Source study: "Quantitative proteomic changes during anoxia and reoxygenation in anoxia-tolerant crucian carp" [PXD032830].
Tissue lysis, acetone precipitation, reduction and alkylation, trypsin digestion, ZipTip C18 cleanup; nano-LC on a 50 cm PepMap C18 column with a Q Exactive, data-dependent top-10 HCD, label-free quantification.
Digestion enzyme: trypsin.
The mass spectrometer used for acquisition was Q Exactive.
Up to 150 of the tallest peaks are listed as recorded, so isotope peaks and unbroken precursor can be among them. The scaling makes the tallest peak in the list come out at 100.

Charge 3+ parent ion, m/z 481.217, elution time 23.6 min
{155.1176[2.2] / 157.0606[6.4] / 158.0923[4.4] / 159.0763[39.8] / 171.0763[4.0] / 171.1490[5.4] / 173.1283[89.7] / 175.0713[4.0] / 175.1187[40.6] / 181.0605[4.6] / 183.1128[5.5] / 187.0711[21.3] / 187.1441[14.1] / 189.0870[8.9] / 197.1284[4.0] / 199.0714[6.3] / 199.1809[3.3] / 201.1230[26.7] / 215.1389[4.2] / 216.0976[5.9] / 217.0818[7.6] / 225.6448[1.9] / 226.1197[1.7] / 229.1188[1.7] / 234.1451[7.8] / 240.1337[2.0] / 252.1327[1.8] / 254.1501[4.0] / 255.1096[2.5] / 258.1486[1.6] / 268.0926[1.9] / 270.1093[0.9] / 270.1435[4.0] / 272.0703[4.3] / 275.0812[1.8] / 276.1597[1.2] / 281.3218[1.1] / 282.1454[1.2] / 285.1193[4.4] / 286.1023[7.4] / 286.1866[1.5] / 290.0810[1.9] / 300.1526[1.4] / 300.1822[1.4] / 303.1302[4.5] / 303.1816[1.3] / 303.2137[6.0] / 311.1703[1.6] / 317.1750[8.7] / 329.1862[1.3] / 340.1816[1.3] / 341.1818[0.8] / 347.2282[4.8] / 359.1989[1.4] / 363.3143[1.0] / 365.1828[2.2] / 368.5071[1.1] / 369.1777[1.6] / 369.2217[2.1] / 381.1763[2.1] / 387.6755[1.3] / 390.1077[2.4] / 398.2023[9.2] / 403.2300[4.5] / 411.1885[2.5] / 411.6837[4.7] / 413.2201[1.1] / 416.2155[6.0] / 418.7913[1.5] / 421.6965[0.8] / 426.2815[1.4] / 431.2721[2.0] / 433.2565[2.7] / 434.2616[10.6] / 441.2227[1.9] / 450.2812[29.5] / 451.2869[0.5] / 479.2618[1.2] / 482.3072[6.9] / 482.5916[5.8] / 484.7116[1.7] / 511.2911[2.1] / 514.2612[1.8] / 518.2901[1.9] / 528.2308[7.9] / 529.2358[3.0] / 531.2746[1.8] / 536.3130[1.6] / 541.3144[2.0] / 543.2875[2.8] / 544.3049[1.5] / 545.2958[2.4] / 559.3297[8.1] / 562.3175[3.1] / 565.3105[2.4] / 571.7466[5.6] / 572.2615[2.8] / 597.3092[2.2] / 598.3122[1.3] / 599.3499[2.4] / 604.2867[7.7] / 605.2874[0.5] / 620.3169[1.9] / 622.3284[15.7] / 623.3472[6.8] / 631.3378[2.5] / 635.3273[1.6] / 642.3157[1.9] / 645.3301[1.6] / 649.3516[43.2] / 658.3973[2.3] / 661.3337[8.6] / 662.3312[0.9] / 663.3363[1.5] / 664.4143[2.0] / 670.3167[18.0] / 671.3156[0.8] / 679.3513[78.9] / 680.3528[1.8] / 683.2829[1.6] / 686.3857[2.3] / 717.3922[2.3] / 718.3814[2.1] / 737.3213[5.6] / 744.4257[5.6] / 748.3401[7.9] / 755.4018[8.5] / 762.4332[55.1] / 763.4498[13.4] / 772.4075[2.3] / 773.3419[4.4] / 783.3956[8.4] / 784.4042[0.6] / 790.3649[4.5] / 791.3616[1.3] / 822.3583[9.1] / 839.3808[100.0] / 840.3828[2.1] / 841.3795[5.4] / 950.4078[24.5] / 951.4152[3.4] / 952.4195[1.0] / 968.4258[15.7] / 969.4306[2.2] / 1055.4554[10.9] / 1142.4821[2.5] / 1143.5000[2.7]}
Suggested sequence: DAISSEC[+57.0215]GGDFKR
Reliability: tentative
Lower-ranked matches: DALSSEC[+57.0215]GGDFKR [tentative]
The sequence fits with Ile and with Leu.
Neutral mass: 1440.629 Da
Matched peaks under the best match:
internal SS-H2O: 157.0606
y_1-NH3: 158.0923
a_2: 159.0763
internal IS-CO: 173.1283
internal SS: 175.0713
y_1: 175.1187
internal IS-H2O: 183.1128
b_2: 187.0711
internal SE-CO: 189.0870
internal SE-H2O: 199.0714
internal IS: 201.1230
internal SE: 217.0818
y_3++: 225.6448
internal EC[+57.0215]-H2O: 272.0703
internal C[+57.0215]GG: 275.0812
b_3-H2O: 282.1454
y_2-NH3: 286.1866
internal EC[+57.0215]: 290.0810
b_3: 300.1526
y_2: 303.2137
y_6++: 340.1816
b_4-H2O: 369.1777
internal C[+57.0215]GGD: 390.1077
y_7-H2O++: 411.1885
y_7-NH3++: 411.6837
y_3-NH3: 433.2565
y_3: 450.2812
y_3 iso1: 451.2869
y_8++: 484.7116
y_9++: 528.2308
y_4: 565.3105
y_10++: 571.7466
y_5: 622.3284
y_6: 679.3513
y_6 iso1: 680.3528
y_7-NH3: 822.3583
y_7: 839.3808
y_7 iso1: 840.3828
y_8-H2O: 950.4078
y_8-H2O iso1: 951.4152
y_8-H2O iso2: 952.4195
y_8: 968.4258
y_8 iso1: 969.4306
y_9: 1055.4554
y_10: 1142.4821